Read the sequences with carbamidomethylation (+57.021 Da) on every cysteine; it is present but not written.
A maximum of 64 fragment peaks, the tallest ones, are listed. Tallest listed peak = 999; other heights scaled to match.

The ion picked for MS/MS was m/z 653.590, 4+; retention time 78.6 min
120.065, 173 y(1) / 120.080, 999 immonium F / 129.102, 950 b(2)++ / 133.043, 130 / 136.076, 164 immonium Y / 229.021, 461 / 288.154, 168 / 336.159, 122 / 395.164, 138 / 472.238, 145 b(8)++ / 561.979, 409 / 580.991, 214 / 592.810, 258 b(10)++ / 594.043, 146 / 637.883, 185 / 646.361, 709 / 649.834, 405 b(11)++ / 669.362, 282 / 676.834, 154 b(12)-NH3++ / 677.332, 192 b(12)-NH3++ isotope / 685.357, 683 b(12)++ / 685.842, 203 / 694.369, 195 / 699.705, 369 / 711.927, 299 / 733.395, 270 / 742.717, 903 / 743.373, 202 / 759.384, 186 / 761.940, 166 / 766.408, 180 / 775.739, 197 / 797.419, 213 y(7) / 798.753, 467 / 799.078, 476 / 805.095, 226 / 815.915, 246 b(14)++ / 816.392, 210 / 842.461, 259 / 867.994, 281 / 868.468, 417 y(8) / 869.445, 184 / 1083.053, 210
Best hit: KKSNAHYNLQNAFNLAEQHLGLT (0.90)
PTMs: none; Formula: C115H179N35O35; Calculated mass: 2610.3303 Da; Matched intensity: 37%; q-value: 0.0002; Taxon: Homo sapiens; Residues whose order the peaks leave open: S3-N8, L9-Q10, F13-N14, E17-L22

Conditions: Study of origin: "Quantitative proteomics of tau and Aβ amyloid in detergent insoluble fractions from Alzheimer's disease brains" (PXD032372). Source organism: Homo sapiens. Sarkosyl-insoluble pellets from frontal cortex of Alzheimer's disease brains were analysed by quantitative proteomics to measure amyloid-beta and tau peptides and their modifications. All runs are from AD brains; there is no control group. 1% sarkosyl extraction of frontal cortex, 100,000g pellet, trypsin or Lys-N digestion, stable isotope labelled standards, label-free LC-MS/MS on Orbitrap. Conditions of this sample: material: frontal cortex; clinical group: Alzheimer's disease. The protease here was Lys-N. Measured on Orbitrap Eclipse (HCD).